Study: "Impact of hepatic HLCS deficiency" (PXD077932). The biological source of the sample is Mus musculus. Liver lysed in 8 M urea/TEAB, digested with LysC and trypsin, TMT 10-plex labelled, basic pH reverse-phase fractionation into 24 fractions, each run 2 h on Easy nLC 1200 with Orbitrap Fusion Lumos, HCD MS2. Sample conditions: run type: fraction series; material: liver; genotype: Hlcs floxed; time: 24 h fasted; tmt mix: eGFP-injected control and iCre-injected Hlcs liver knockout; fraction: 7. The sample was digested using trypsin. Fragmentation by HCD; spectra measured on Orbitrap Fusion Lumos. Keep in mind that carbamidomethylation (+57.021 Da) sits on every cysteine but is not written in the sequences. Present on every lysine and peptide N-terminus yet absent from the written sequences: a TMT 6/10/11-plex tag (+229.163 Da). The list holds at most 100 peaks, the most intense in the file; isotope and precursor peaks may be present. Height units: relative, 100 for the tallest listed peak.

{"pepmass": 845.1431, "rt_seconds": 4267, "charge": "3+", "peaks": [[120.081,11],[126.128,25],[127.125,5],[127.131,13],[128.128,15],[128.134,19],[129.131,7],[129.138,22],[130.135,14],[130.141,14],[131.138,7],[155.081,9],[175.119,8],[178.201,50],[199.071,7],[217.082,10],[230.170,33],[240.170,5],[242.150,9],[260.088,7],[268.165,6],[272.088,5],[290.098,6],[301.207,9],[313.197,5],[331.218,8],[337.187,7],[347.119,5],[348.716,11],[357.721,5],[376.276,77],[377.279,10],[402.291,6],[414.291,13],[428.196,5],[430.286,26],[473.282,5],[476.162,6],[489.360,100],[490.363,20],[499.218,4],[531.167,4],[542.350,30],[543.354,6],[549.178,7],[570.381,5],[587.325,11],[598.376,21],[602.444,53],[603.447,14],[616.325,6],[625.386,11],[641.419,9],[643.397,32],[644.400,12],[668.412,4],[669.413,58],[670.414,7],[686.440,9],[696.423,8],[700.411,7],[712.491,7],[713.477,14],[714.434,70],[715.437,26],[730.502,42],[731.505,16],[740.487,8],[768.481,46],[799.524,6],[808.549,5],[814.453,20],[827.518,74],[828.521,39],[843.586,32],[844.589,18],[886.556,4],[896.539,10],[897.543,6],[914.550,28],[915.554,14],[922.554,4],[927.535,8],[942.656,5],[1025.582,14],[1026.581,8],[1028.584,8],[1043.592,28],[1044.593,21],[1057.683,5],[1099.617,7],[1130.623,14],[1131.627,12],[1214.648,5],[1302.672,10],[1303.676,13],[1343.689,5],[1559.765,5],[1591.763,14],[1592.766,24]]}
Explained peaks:
y1 376.276
y2 489.360
y3 602.444
y4 730.502
y6 942.656
y7 1057.683
b1 301.207
b2 414.291
b3 542.350
b4 643.397
b5 714.434
b6 827.518
b7 914.550
b8 1043.592
b9 1130.623
b11 1302.672
b14 1591.763
y4-H2O 712.491
y4-NH3 713.477
b4-H2O 625.386
b5-H2O 696.423
b7-H2O 896.539
b8-H2O 1025.582
a5 686.440
a6 799.524
a7 886.556
internal SE-H2O 199.071
internal SE 217.082
internal LQ 242.150
internal SGD 260.088
internal DSS-H2O 272.088
internal DSS 290.098
internal SGDS 347.119
intact tag 230.170
tag reporter 126.128
tag reporter 127.125
tag reporter 127.131
tag reporter 128.128
tag reporter 128.134
tag reporter 129.131
tag reporter 129.138
tag reporter 130.135
tag reporter 130.141
tag reporter 131.138
y1 isotope 377.279
y2 isotope 490.363
b3 isotope 543.354
y3 isotope 603.447
b4 isotope 644.400
b5 isotope 715.437
y4 isotope 731.505
b6 isotope 828.521
b7-H2O isotope 897.543
b7 isotope 915.554
b8-H2O isotope 1026.581
b8 isotope 1044.593
b9 isotope 1131.627
b11 isotope 1303.676
b14 isotope 1592.766
Suggested sequence: ALQTALSESGDSSDVLQILK
P(correct): 99%
Runners-up: none close
Mods: only the fixed ones | Calculated monoisotopic mass: 2532.4052 Da | Error: +0.9 ppm | Intensity explained: 70% | Backbone bonds with an ion: 16 of 19 | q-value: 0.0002 | Protein match: Tumor necrosis factor receptor type 1-associated DEATH domain protein (Tradd, Q3U0V2) | Protein's organism: Mus musculus | Precursor neutral mass: 2532.407 Da | Residues the ladder does not order: G10-D11, V15-L16